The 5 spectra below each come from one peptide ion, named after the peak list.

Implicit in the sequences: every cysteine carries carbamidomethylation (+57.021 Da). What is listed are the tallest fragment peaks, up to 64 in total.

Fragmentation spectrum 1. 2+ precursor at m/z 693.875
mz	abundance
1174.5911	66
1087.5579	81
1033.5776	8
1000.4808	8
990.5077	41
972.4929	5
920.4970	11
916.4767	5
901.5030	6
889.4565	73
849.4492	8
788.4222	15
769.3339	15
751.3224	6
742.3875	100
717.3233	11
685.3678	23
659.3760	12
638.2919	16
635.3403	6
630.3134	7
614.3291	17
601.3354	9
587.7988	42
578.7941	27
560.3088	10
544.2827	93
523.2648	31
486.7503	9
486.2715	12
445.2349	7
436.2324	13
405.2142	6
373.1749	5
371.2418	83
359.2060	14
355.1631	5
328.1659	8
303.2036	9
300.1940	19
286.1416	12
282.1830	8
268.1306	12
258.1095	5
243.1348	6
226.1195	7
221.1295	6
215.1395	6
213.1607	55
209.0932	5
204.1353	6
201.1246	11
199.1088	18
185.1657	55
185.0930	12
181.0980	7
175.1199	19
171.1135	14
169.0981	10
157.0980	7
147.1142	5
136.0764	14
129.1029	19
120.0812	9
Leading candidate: VLSPTFGAQDPVR
Confidence: 99%
Not ruled out: none found
Peaks accounted for:
- 120.0812: immonium F
- 157.0980: internal-SP-CO
- 171.1135: internal-PT-CO
- 175.1199: y1
- 181.0980: internal-PT-H2O
- 185.0930: internal-SP
- 185.1657: a2
- 199.1088: internal-PT
- 201.1246: internal-LS
- 213.1607: b2
- 268.1306: internal-SPT-H2O
- 282.1830: b3-H2O
- 286.1416: internal-SPT
- 300.1940: b3
- 371.2418: y3
- 445.2349: y8 2+
- 486.2715: y4
- 486.7503: y9-H2O 2+
- 544.2827: y10 2+
- 578.7941: y11-H2O 2+
- 587.7988: y11 2+
- 614.3291: y5
- 635.3403: y12-H2O 2+
- 685.3678: y6
- 742.3875: y7
- 889.4565: y8
- 972.4929: y9-H2O
- 990.5077: y9
- 1087.5579: y10
- 1174.5911: y11

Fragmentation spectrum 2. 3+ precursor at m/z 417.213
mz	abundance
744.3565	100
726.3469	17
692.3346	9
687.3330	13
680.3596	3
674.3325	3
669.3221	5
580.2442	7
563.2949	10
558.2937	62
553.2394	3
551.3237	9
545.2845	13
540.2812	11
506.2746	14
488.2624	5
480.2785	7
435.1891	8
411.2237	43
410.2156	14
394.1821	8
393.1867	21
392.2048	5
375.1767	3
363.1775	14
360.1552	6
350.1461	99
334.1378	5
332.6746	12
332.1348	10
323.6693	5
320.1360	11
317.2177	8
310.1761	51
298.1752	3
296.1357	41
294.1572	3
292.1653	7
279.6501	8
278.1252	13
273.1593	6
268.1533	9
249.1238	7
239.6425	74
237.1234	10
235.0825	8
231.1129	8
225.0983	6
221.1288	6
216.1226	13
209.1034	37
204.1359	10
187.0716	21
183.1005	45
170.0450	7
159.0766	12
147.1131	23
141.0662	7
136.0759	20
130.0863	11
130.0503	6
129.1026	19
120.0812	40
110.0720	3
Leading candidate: AHSPIGEFTYK
Confidence: 99%
Not ruled out: none found
Peaks accounted for:
- 110.0720: immonium H
- 120.0812: immonium F
- 129.1026: y1-H2O
- 130.0863: y1-NH3
- 136.0759: immonium Y
- 147.1131: y1
- 159.0766: internal-GE-CO
- 187.0716: internal-GE
- 209.1034: b2
- 221.1288: internal-FT-CO
- 225.0983: internal-HS
- 231.1129: internal-FT-H2O
- 249.1238: internal-FT
- 278.1252: b3-H2O
- 279.6501: y4 2+
- 292.1653: y2-H2O
- 296.1357: b3
- 298.1752: internal-SPI
- 310.1761: y2
- 334.1378: internal-GEF
- 375.1767: b4-H2O
- 393.1867: b4
- 411.2237: y3
- 435.1891: internal-GEFT
- 488.2624: b5-H2O
- 506.2746: b5
- 540.2812: y4-H2O
- 545.2845: b6-H2O
- 558.2937: y4
- 563.2949: b6
- 669.3221: y5-H2O
- 674.3325: b7-H2O
- 687.3330: y5
- 692.3346: b7
- 726.3469: y6-H2O
- 744.3565: y6

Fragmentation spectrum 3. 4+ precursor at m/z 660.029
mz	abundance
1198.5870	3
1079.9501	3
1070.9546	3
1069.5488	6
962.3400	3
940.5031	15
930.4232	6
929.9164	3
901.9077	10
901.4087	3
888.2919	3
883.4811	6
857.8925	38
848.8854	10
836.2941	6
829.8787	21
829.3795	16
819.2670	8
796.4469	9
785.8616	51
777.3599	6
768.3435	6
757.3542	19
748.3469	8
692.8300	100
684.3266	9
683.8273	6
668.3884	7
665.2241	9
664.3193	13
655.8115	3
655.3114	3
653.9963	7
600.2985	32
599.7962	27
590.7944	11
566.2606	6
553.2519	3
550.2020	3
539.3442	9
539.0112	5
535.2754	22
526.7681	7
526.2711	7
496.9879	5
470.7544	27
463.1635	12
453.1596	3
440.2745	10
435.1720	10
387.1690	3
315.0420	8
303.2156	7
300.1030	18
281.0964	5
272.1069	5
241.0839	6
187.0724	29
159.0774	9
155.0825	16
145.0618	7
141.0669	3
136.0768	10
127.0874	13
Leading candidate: [+42.0106]-PCYSDNGSGSGEGEEEGSGAEVHRK
Confidence: 99%
Not ruled out: none found
Peaks accounted for:
- 136.0768: immonium Y
- 145.0618: internal-GS
- 159.0774: internal-GE-CO
- 187.0724: internal-GE
- 272.1069: a2
- 300.1030: b2
- 303.2156: y2
- 435.1720: a3
- 440.2745: y3
- 463.1635: b3
- 470.7544: y9 2+
- 526.2711: y10-H2O 2+
- 526.7681: y10-NH3 2+
- 535.2754: y10 2+
- 539.3442: y4
- 550.2020: b4
- 553.2519: y16 3+
- 590.7944: y11-H2O 2+
- 599.7962: y11 2+
- 600.2985: y11 2+ isotope
- 655.3114: y12-H2O 2+
- 655.8115: y12-NH3 2+
- 664.3193: y12 2+
- 665.2241: b5
- 668.3884: y5
- 683.8273: y13-H2O 2+
- 684.3266: y13-H2O 2+ isotope
- 692.8300: y13 2+
- 748.3469: y14-H2O 2+
- 757.3542: y14 2+
- 785.8616: y15 2+
- 796.4469: y7
- 819.2670: b7-NH3
- 829.3795: y16 2+
- 829.8787: y16 2+ isotope
- 836.2941: b7
- 848.8854: y17-H2O 2+
- 857.8925: y17 2+
- 883.4811: y8
- 901.4087: y18 2+
- 929.9164: y19 2+
- 930.4232: y19 2+ isotope
- 940.5031: y9
- 962.3400: b9-H2O
- 1069.5488: y10
- 1198.5870: y11

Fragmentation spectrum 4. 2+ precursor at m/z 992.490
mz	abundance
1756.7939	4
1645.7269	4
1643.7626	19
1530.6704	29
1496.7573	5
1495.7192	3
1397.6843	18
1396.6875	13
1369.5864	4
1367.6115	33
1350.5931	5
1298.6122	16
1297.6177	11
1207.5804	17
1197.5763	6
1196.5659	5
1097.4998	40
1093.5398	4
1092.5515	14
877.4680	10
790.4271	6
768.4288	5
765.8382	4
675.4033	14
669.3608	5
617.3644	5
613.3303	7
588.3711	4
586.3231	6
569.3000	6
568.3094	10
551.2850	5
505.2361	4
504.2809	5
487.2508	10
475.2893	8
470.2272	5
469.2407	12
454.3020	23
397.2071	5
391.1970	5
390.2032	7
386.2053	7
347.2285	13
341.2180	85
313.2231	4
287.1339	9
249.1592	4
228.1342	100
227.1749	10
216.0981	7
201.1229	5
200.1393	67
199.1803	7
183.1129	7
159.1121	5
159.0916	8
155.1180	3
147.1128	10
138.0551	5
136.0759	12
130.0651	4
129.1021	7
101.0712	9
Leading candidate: NIILYCDTNSDSLQSLK
Confidence: 99%
Not ruled out: none found
Peaks accounted for:
- 101.0712: immonium Q
- 129.1021: y1-H2O
- 136.0759: immonium Y
- 147.1128: y1
- 183.1129: internal-SL-H2O
- 199.1803: internal-II-CO
- 200.1393: a2
- 201.1229: internal-SL
- 216.0981: internal-TN
- 227.1749: internal-II
- 228.1342: b2
- 313.2231: a3
- 341.2180: b3
- 347.2285: y3
- 454.3020: b4
- 475.2893: y4
- 487.2508: y9-H2O 2+
- 588.3711: y5
- 617.3644: b5
- 675.4033: y6
- 765.8382: y13 2+
- 790.4271: y7
- 877.4680: y8
- 1092.5515: y10
- 1207.5804: y11
- 1350.5931: y12-NH3
- 1367.6115: y12
- 1530.6704: y13
- 1643.7626: y14

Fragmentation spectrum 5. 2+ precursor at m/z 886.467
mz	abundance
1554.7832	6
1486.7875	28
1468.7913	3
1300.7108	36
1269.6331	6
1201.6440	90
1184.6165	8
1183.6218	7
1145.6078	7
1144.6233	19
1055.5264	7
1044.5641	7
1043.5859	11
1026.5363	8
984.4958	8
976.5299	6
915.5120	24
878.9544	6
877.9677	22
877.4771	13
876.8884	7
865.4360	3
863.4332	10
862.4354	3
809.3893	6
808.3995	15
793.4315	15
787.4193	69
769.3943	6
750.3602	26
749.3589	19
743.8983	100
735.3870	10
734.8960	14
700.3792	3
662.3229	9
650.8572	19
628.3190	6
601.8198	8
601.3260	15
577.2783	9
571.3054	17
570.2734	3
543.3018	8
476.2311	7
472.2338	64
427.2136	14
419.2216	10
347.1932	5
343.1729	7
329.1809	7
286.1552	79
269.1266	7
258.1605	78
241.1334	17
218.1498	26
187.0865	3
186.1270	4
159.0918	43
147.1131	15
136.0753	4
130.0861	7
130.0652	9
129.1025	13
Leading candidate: WVWVGTQKPLTEEAK
Confidence: 90%
Not ruled out: none found
Peaks accounted for:
- 129.1025: y1-H2O
- 130.0861: y1-NH3
- 147.1131: y1
- 159.0918: immonium W
- 218.1498: y2
- 258.1605: a2
- 286.1552: b2
- 329.1809: y3-H2O
- 347.1932: y3
- 472.2338: b3
- 476.2311: y4
- 570.2734: internal-PLTEE
- 571.3054: b4
- 577.2783: y5
- 601.3260: y11 2+
- 628.3190: b5
- 650.8572: y12 2+
- 734.8960: y13-H2O 2+
- 735.3870: y13-NH3 2+
- 743.8983: y13 2+
- 787.4193: y7
- 793.4315: y14 2+
- 877.4771: parent-H2O 2+
- 877.9677: parent-NH3 2+
- 915.5120: y8
- 1026.5363: y9-NH3
- 1043.5859: y9
- 1144.6233: y10
- 1183.6218: y11-H2O
- 1184.6165: y11-NH3
- 1201.6440: y11
- 1300.7108: y12
- 1468.7913: y13-H2O
- 1486.7875: y13
- 1554.7832: b13

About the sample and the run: Derived from Homo sapiens. MS2 fragmentation method: HCD.